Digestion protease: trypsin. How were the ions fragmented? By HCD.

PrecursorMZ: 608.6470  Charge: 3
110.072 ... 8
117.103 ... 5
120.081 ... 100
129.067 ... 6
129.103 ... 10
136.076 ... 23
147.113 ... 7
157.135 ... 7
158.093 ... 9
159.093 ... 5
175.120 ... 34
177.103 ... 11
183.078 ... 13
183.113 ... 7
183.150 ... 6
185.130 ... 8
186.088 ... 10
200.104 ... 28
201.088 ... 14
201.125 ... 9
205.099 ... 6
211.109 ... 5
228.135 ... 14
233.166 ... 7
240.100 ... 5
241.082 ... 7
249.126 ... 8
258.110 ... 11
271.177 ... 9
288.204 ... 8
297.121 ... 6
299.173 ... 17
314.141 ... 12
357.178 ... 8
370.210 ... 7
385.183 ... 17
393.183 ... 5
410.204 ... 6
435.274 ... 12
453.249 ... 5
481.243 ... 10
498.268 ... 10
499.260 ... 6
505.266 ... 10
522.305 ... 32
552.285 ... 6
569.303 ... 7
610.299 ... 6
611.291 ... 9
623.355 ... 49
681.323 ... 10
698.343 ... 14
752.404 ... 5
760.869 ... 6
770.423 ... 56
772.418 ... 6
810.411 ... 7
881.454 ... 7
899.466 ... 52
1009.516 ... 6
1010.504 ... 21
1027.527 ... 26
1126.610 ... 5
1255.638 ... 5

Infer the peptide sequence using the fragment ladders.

Precursor neutral mass is 1822.919 Da (m/z 608.6470, charge state 3+).

Series: y; read from: C-terminus; start: water plus a proton (19.018):
y1 175.120: +156.102 = R
y2 288.204: +113.084 = L/I
y3 435.274: +147.070 = F
y4 522.305: +87.031 = S
y5 623.355: +101.050 = T
y6 770.423: +147.068 = F
y7 899.466: +129.043 = E
y8 1027.527: +128.061 = Q
y10 1255.638: +228.111 = a gap, perhaps D + L/I, or E + V, or M + P
Delta (MH+ - last y): 568.29 = an open gap

Beginning at a proton (1.007), read the b ions from the N-terminus:
b2 200.104: +199.097 = a gap, perhaps A + Q
b4 385.183: +185.079 = a gap, perhaps A + N, or G + Q
b5 498.268: +113.085 = L/I
b6 569.303: +71.035 = A
b7 698.343: +129.040 = E

Joining the ladders at b 698.343 and y 1027.527: 99.06 = V

Result: [199.097][185.079]LAEVQEFTSFLR, incomplete where a mass is shown. I and L are not distinguished.

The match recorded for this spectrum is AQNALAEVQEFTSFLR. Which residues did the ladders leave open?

AQ weighs 199.096, for the gap of 199.097.
NA weighs 185.080, for the gap of 185.079.
Whole peptide: calculated 1822.921 Da, measured 1822.919.

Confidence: 99%
Explained peaks:
F immonium	120.081
y6	770.423
y7	899.466
y5	623.355
y1	175.120
y4	522.305
b2	200.104
y8	1027.527
y8-NH3	1010.504
b4	385.183
internal NAL	299.173
internal AE	201.088
b7	698.343
internal VQ	228.135
b2-NH3	183.078
y3	435.274
internal QE	258.110
b7-NH3	681.323
b5	498.268
y8-H2O++	505.266
internal NA	186.088
b5-NH3	481.243
y1-NH3	158.093
y2-NH3	271.177
y2	288.204
internal FT	249.126
internal AL	185.130
internal EVQ	357.178
y7-H2O	881.454
internal NALA	370.210
b6	569.303
internal AL-CO	157.135
b3-NH3	297.121
y8-H2O	1009.516
b6-NH3	552.285
internal QE-H2O	240.100
y10	1255.638